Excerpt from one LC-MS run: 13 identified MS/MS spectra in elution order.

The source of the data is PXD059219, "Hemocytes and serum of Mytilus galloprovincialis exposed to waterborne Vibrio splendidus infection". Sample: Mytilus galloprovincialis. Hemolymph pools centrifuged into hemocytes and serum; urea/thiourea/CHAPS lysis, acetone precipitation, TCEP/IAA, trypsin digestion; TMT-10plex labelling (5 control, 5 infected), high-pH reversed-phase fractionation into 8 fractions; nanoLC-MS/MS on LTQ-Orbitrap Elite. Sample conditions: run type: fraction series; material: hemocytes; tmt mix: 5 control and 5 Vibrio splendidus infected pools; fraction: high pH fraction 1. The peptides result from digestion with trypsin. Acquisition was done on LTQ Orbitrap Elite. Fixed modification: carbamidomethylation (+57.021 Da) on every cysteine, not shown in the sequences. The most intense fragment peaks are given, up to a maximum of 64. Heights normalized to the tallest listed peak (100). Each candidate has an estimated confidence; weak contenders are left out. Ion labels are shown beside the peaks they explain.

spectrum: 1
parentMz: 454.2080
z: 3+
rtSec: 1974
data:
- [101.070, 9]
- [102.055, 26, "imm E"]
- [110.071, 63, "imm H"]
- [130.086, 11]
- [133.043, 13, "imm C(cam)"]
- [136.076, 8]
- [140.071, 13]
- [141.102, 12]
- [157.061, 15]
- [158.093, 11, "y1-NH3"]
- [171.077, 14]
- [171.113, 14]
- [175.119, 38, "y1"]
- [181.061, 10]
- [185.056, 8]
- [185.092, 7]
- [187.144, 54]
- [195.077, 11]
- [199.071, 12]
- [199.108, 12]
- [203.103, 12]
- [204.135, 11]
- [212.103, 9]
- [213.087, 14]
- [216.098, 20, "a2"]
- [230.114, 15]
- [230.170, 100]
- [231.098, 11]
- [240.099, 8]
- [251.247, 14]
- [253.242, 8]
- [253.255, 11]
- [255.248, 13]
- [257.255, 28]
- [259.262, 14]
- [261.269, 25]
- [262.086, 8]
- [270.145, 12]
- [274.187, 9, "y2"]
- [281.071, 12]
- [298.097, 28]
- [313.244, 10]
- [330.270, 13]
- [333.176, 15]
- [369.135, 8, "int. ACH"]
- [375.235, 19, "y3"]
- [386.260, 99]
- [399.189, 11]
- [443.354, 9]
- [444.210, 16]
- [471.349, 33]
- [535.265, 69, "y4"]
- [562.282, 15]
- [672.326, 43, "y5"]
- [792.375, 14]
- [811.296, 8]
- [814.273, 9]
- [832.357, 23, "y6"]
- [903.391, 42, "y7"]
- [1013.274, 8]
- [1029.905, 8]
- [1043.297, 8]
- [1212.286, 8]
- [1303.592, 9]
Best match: NETIACHCTVR, 95%

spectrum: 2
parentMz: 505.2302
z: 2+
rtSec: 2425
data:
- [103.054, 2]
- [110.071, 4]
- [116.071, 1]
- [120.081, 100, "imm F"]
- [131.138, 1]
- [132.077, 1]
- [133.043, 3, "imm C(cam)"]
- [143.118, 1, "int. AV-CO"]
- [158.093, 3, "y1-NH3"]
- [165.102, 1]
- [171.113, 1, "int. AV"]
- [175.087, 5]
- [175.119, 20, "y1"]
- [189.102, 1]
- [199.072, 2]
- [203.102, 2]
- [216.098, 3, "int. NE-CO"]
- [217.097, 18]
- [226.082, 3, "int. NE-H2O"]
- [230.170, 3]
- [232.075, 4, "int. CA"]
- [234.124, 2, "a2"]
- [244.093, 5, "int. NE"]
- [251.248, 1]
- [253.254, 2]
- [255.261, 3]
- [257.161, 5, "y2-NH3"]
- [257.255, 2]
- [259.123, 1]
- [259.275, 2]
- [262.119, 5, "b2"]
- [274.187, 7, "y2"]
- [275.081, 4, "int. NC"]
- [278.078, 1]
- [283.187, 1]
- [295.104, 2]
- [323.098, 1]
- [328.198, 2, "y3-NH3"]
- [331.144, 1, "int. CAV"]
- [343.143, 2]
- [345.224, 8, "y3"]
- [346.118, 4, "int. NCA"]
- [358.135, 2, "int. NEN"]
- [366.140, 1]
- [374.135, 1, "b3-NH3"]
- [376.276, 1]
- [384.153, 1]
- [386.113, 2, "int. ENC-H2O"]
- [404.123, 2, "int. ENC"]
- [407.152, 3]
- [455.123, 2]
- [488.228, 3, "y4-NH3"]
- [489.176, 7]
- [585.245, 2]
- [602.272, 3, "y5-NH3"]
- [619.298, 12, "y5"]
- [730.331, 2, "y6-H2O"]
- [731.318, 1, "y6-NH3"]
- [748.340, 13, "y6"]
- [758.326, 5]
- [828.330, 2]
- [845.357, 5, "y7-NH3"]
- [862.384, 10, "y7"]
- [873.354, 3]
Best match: FNENCAVR, 99%

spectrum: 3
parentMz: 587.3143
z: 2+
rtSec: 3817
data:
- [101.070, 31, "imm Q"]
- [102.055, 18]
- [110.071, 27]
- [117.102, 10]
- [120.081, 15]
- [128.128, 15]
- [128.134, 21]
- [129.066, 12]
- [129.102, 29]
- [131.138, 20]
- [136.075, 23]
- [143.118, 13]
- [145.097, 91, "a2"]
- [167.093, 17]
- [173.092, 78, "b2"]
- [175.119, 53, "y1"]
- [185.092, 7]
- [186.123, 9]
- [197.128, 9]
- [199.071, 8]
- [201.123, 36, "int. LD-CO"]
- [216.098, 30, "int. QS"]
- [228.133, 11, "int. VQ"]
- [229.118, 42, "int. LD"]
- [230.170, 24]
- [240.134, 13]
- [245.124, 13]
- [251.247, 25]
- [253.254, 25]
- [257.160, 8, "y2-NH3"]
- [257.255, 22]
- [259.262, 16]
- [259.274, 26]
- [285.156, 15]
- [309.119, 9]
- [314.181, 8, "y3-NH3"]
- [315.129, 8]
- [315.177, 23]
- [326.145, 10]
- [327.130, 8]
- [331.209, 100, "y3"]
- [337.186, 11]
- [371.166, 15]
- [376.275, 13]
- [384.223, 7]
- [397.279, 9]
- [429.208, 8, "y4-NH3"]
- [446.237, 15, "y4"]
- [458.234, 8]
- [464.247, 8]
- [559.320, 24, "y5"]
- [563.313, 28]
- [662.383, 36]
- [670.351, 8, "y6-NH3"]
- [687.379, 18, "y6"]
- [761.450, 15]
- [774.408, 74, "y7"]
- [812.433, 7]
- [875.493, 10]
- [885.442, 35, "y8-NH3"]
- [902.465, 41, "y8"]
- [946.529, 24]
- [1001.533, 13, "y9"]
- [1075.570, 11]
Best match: TAVQSQLDGVR, 99%

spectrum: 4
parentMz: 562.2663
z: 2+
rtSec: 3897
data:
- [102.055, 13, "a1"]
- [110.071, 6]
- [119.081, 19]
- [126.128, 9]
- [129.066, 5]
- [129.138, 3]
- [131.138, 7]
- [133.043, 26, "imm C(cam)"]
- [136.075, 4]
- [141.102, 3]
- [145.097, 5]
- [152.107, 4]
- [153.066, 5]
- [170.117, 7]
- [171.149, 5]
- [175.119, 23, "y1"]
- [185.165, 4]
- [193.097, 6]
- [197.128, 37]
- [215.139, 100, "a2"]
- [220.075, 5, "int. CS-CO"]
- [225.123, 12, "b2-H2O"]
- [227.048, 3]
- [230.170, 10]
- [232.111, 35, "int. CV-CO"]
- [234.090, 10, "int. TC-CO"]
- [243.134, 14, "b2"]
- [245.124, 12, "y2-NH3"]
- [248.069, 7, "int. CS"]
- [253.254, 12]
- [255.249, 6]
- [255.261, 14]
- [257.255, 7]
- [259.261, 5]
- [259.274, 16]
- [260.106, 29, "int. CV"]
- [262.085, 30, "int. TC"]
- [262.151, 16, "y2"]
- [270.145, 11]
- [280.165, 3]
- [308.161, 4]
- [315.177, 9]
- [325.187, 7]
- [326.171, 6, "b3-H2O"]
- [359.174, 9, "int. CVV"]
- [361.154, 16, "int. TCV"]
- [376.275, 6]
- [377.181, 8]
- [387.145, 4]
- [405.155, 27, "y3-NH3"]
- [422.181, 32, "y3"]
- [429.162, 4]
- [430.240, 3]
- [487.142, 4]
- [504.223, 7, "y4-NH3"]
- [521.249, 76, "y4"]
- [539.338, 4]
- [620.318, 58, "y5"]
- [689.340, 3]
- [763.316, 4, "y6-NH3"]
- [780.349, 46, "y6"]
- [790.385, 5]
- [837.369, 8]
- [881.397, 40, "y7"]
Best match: ELTCVVCSR, 99%

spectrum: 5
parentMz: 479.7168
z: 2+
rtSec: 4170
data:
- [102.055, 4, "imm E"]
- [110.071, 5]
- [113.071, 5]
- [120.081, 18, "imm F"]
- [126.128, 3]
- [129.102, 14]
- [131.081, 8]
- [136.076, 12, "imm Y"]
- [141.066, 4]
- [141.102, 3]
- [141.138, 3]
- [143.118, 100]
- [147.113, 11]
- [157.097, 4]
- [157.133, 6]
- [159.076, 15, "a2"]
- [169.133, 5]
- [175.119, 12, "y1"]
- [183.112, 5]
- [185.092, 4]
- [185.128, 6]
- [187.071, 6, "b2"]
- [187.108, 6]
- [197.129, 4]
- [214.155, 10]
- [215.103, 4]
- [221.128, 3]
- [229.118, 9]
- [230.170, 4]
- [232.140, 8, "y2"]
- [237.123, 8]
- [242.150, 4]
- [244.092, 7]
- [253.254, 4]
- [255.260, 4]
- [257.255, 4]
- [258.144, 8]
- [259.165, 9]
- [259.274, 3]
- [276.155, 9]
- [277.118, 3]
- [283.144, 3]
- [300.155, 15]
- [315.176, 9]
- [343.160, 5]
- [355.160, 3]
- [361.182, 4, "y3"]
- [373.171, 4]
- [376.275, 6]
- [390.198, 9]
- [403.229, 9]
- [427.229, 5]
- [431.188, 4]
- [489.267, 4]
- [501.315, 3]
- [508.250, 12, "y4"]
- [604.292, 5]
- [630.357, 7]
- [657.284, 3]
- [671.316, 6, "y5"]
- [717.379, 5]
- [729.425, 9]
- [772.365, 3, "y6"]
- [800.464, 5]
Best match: DATYFEGR, 99%

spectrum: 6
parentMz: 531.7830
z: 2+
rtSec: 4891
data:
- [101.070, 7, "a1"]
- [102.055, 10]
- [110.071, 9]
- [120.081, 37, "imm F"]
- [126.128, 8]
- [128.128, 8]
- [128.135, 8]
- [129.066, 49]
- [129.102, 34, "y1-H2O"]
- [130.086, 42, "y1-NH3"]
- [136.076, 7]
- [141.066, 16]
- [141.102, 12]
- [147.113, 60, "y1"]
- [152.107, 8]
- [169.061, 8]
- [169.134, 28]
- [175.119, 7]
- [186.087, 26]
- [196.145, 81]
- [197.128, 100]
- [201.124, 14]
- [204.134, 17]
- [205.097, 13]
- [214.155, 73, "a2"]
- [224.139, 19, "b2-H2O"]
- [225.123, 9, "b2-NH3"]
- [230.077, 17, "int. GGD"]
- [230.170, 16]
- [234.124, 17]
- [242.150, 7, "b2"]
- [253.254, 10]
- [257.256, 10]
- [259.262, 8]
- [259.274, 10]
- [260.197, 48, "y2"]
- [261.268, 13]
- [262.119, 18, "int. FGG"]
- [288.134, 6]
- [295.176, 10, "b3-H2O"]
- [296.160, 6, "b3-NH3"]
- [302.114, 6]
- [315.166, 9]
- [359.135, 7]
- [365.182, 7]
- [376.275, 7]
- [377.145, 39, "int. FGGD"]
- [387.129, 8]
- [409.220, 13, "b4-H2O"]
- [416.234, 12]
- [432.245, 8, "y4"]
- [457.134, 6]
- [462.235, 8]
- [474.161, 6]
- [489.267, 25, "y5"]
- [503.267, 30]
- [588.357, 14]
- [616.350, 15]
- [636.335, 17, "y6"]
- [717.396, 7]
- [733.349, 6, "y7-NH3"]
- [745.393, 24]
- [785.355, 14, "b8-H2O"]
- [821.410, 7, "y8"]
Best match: QIANFGGDIK, 99%

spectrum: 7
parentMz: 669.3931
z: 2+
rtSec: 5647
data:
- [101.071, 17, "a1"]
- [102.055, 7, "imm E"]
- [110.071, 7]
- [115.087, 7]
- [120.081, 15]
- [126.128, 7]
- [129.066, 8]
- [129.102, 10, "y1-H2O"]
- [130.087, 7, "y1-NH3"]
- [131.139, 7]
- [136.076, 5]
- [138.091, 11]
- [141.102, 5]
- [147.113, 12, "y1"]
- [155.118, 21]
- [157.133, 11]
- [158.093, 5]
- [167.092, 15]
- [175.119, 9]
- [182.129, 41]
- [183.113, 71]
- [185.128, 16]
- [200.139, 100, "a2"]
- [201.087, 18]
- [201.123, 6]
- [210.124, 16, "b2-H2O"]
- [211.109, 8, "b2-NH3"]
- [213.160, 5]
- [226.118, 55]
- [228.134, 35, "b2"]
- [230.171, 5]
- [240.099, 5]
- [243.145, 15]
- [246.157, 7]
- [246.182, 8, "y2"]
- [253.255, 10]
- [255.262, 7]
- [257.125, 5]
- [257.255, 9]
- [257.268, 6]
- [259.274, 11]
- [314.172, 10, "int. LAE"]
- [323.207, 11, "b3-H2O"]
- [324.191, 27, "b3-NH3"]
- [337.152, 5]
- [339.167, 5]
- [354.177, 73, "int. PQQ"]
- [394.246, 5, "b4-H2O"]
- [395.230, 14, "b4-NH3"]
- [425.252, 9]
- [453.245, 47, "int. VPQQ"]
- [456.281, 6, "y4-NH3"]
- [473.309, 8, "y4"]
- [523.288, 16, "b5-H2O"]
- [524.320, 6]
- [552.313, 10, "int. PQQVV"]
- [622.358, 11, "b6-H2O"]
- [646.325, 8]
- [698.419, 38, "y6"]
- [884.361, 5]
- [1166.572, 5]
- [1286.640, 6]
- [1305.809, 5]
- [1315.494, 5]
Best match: QVLAEVPQQVVK, 90%

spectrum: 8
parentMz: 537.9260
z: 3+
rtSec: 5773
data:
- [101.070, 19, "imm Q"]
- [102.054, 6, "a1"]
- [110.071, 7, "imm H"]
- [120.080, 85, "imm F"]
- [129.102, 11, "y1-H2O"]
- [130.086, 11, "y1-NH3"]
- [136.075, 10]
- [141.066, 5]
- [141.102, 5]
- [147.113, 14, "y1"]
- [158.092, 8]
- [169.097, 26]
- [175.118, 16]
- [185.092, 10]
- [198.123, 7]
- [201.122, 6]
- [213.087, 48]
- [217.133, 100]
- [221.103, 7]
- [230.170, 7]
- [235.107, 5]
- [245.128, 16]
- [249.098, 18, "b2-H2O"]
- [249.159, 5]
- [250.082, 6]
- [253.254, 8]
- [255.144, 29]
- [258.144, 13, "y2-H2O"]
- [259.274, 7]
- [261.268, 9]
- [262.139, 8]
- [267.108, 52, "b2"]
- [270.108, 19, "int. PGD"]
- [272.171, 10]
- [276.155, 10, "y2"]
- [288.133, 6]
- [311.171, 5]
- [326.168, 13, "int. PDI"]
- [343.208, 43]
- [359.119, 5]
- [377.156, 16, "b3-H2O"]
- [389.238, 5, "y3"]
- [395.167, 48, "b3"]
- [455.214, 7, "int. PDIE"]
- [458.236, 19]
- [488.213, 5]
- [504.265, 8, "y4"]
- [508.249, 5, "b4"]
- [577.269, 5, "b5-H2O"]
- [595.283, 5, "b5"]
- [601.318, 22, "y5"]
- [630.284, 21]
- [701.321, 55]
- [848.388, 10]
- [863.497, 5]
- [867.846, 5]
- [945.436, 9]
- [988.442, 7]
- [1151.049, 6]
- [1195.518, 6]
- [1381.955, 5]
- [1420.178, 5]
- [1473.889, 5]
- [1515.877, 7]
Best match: EHQISPGDFPDIEK, 99%

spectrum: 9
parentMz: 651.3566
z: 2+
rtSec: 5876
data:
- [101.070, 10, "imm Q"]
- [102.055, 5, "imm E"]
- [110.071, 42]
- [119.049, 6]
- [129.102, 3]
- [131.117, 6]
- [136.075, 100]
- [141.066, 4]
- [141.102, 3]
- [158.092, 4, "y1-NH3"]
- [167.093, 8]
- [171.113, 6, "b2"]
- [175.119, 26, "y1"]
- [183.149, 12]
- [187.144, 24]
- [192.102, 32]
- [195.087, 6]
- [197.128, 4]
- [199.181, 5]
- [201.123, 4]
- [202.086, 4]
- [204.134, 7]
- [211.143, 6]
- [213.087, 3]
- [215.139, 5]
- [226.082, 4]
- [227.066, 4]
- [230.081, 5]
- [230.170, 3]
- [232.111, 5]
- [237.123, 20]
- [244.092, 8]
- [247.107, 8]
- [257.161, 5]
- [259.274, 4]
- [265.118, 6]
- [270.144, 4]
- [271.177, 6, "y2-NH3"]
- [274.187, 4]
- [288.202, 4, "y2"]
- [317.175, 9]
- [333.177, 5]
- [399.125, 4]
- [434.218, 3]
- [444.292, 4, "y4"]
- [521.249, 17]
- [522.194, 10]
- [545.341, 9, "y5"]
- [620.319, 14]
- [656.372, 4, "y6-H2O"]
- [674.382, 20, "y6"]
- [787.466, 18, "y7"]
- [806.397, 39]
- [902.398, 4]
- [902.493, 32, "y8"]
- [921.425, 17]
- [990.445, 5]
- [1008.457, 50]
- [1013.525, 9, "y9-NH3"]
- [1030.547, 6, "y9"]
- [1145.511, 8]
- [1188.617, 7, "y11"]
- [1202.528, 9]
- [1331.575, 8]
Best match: LGTQDIETGVIR, 99%

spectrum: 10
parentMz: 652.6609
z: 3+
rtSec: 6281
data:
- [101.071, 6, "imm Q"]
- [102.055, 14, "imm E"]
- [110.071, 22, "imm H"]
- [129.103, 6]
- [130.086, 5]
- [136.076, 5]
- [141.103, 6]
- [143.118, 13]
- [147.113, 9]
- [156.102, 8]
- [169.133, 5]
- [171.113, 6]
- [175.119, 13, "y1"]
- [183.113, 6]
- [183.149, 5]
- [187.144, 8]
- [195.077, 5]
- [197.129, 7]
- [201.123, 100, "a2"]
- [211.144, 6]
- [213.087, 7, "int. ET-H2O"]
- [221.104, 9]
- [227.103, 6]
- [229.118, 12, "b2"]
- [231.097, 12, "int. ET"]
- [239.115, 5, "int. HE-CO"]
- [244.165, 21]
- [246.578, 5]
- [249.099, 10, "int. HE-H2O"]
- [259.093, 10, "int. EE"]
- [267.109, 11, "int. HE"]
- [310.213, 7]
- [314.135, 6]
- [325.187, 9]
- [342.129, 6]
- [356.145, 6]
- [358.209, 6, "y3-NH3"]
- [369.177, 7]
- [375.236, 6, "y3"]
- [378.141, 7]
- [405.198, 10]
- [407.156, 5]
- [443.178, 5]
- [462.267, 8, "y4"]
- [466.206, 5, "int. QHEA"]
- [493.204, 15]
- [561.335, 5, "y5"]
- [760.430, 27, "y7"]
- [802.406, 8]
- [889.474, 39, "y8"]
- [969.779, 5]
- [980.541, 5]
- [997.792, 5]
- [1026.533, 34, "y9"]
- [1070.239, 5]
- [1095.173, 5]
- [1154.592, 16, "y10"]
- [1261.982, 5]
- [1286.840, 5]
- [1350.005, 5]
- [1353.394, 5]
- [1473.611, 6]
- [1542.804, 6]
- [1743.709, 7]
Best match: DLEETTLQHEAQVSSLR, 99%

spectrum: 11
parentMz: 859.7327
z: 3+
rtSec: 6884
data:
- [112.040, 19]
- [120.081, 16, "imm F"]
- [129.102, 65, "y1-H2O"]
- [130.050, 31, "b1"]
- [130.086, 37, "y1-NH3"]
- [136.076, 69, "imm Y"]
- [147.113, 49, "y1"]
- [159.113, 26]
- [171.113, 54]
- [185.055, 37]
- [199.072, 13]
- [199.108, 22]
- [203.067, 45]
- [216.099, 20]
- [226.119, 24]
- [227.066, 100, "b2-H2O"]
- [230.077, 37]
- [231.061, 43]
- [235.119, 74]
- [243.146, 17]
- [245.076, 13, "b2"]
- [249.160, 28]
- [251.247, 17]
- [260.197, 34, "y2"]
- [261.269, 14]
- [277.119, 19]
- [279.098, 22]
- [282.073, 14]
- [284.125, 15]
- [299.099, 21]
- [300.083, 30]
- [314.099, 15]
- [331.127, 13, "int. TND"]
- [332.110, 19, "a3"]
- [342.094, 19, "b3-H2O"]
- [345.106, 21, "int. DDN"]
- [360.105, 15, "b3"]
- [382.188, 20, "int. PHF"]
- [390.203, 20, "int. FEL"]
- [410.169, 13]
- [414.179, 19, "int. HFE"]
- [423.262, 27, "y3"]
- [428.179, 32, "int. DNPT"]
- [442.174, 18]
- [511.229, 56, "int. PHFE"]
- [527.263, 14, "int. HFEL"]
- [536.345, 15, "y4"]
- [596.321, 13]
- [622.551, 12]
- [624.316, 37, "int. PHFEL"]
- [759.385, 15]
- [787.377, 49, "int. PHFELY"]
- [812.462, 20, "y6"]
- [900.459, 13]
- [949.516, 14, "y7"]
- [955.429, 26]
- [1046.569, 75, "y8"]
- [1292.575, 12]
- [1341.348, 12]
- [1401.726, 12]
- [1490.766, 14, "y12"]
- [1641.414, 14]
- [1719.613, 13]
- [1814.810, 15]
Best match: [Acetyl]-SDDNPTNDSVSDNKPHFELYIK, 99%

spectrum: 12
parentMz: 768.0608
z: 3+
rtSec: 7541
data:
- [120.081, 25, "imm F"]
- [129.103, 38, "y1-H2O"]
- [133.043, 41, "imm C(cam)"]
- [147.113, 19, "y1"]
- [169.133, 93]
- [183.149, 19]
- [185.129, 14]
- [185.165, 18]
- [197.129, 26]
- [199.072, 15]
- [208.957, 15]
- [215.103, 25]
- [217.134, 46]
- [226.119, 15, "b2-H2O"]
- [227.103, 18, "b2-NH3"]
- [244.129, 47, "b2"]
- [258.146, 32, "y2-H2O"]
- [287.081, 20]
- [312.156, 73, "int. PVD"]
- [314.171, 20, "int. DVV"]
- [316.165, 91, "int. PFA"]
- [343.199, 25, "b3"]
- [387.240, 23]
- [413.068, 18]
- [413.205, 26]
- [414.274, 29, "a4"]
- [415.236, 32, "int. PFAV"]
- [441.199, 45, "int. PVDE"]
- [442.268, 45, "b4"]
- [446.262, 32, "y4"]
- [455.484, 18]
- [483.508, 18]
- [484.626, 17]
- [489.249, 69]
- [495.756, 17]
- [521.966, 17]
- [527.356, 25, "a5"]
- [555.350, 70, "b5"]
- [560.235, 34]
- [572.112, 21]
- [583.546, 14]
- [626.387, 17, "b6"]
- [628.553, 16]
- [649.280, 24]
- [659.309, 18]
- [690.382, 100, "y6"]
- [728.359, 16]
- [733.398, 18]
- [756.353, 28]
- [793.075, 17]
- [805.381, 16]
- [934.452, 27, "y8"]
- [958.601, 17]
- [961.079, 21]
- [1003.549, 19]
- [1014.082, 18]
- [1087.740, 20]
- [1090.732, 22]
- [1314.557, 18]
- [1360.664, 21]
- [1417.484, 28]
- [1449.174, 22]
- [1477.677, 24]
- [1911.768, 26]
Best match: KDVVIAECGSLPVDEPFAVEK, 90%

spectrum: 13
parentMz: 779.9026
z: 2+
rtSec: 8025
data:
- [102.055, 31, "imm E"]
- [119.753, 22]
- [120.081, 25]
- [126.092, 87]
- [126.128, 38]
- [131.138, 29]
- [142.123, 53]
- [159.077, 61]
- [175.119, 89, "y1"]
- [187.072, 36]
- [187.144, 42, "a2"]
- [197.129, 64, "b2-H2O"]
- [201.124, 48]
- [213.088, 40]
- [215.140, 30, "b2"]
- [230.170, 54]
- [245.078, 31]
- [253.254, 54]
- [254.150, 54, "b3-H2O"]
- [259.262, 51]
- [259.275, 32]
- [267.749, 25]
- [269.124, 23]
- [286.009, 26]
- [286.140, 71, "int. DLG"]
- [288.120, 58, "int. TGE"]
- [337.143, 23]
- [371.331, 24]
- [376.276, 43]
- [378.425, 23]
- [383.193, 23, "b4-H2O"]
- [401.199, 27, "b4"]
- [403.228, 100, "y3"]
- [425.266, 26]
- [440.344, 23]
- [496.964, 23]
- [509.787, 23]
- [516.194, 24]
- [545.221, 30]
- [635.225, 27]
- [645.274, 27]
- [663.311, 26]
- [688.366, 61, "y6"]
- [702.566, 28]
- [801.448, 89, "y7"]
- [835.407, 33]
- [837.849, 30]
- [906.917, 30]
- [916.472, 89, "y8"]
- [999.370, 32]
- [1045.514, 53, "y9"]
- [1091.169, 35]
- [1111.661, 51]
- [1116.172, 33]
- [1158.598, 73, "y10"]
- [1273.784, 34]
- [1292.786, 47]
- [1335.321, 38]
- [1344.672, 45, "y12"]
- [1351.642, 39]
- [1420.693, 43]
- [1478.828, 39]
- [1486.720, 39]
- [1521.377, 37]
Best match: LTGELEDLGIDVER, 99%